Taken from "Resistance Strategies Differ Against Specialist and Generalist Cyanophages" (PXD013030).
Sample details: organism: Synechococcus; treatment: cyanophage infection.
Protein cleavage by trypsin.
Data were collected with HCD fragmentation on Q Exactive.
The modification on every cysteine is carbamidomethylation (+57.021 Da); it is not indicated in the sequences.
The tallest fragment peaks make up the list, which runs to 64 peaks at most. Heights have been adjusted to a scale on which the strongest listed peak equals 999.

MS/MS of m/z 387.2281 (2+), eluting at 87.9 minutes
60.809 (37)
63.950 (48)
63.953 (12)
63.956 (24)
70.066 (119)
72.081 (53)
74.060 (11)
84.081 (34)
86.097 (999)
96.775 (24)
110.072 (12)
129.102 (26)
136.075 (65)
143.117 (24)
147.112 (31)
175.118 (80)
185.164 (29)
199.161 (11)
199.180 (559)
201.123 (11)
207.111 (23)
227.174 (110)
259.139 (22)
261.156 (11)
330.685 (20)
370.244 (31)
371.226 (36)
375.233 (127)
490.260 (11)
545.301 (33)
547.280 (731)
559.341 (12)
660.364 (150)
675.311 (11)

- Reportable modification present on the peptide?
  No reportable modification.

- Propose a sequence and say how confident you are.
    LLGDVTR (confident, 98%)

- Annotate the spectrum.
  imm L/I = 86.097; y5 = 547.280; a2 = 199.180; y6 = 660.364; y3 = 375.233; b2 = 227.174; y1 = 175.118; imm V = 72.081; y2-NH3 = 259.139; y6++ = 330.685; y4 = 490.260; int. VT = 201.123; imm T = 74.060

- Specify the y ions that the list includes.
  y1, y3, y4, y5 and y6.

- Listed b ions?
  b2.